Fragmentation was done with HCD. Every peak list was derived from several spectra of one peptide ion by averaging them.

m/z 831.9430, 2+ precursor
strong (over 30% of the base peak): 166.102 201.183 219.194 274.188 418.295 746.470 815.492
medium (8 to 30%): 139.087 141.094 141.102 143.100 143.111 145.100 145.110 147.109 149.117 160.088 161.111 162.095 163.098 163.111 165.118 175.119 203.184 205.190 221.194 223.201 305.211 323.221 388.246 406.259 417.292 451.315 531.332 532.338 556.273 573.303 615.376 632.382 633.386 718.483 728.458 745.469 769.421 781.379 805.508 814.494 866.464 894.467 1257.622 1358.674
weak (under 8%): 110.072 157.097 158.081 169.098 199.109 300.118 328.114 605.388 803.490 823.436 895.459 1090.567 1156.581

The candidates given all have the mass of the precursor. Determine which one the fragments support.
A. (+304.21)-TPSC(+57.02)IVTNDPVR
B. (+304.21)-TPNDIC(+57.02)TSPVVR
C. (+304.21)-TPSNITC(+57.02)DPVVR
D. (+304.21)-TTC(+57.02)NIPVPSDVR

Answer: D, (+304.21)-TTC(+57.02)NIPVPSDVR.

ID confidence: 99%
Identified fragments:
175.119	y1
274.188	y2
300.118	internal-PSD
305.211	cleaved tag
406.259	b1
556.273	y5-NH3
573.303	y5
769.421	y7
781.379	b4
823.436	parent-NH3^2
866.464	a5
894.467	b5
895.459	b5+i
1156.581	y10
1257.622	y11